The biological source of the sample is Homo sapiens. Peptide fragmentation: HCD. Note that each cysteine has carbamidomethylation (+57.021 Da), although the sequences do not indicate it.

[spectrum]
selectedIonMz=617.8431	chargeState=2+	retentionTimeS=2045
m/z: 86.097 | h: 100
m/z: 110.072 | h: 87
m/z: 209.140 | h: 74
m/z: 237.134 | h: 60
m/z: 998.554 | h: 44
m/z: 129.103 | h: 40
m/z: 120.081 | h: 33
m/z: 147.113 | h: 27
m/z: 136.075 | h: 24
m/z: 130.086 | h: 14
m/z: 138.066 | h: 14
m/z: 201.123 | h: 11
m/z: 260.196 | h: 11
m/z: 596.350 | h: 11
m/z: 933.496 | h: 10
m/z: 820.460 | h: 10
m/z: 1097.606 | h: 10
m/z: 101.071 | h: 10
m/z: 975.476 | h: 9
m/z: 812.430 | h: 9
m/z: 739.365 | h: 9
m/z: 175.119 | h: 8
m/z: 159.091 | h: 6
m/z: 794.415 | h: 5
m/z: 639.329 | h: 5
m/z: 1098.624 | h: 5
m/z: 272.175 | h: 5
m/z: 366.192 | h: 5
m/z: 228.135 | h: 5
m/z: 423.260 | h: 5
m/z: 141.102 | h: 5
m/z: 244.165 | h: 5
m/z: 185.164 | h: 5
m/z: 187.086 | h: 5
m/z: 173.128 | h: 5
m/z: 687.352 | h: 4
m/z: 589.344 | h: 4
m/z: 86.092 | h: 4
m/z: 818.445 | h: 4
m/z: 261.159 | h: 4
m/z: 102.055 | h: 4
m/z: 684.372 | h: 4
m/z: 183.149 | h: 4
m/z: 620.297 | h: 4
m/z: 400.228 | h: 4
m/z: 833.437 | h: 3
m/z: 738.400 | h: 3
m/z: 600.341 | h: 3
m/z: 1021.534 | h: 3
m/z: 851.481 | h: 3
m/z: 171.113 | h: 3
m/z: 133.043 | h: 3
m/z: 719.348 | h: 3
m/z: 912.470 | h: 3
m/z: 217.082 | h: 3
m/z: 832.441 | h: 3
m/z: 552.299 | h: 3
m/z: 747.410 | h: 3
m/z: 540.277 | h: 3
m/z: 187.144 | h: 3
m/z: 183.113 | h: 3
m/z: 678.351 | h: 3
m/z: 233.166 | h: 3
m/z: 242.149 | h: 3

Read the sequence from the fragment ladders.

The neutral mass is 1233.672 Da for the 2+ precursor at m/z 617.8431.

Start at 19.018 (water plus a proton) and follow the y series from the C-terminus:
y1 147.113: +128.095 = K
y2 260.196: +113.083 = L/I
y3 423.260: +163.064 = Y
y4 552.299: +129.039 = E
y5 639.329: +87.030 = S
y6 738.400: +99.071 = V
y7 851.481: +113.081 = L/I
y8 998.554: +147.073 = F
y9 1097.606: +99.052 = V
From: last y ion; to: whole peptide (MH+); difference: 137.07 = H

b ions read from the N-terminal end; the starting point is a proton (1.007):
b2 237.134: +236.127 = a gap that may be H + V (this step gives no order)
b? 596.350: +359.216 = a gap that this step does not resolve
b? 812.430: +216.080 = a gap that may be D + T, or E + S (this step gives no order)
b? 975.476: +163.046 = Y
The gap from the last b ion to the whole peptide (MH+, less water) is 241.19, which corresponds to a gap that may be K + L/I (this step gives no order)

The assignment is HVFLVSEYLK, and calculation gives its mass as 1233.676 Da. The ladders do not distinguish L from I.

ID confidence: almost certain, 99%
Interpreted peaks: 86.097 [imm(L/I)], 110.072 [imm(H)], 209.140 [a_2+], 237.134 [b_2+], 998.554 [y_8+], 129.103 [y_1-H2O+], 120.081 [imm(F)], 147.113 [y_1+], 136.075 [imm(Y)], 130.086 [y_1-NH3+], 260.196 [y_2+], 596.350 [b_5+], 1097.606 [y_9+], 975.476 [b_8+], 812.430 [b_7+], 794.415 [b_7-H2O+], 639.329 [y_5+], 366.192 [b_3-H2O+], 423.260 [y_3+], 261.159 [int(FL)], 102.055 [imm(E)], 738.400 [y_6+], 851.481 [y_7+], 217.082 [int(SE)], 552.299 [y_4+], 233.166 [int(FL-CO)]